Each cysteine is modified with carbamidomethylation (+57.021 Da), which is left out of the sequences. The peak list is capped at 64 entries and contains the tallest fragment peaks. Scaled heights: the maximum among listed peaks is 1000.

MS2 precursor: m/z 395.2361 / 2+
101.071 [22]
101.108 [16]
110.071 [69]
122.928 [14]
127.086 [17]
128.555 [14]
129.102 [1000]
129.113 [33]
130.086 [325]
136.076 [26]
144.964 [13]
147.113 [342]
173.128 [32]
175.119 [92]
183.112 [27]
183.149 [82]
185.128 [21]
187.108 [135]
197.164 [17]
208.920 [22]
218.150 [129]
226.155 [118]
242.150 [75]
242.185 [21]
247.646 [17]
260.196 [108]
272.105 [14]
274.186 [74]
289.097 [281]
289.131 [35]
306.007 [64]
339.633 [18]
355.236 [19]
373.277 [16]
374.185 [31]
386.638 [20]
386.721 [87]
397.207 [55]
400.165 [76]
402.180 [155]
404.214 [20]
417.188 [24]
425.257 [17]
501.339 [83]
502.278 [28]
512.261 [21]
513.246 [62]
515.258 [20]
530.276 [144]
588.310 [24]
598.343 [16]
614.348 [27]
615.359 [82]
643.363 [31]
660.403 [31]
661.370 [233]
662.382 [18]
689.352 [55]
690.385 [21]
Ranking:
* KCGALLK (prob. 0.99)
Elemental formula: C34H64N10O9S
Theoretical neutral mass: 788.4578 Da
Mass error: -0.3 ppm
Bonds covered: 5 of 6
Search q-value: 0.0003
Protein match: Dimethylglycine dehydrogenase, mitochondrial (DMGDH, Q9UI17)
Protein positions: 208-214
Measured neutral mass: 788.458 Da
Explained peaks: 147.11: y1, 260.20: y2, 373.28: y3, 501.34: y5, 661.37: y6, 289.13: b2, 417.19: b4, 530.28: b5, 643.36: b6, 129.10: y1-H2O, 130.09: y1-NH3, 242.19: y2-H2O, 272.11: b2-NH3, 400.17: b4-NH3, 512.26: b5-H2O, 513.25: b5-NH3, 101.11: a1, 502.28: a5, 386.72: parent-NH3 2+, 242.15: int(GAL), 289.10: int(CGA), 355.24: int(GALL), 402.18: int(CGAL)

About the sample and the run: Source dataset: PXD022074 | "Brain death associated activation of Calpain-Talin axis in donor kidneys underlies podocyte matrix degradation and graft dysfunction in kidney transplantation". Species of origin: Homo sapiens. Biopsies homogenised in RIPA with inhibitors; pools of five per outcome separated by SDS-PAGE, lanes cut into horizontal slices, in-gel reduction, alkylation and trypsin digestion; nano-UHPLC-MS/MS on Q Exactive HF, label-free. Experimental condition: run type: fraction series; material: kidney cortex biopsy, pooled; fraction: gel slice 09. Digestion was done with trypsin. These spectra were measured on Q Exactive HF.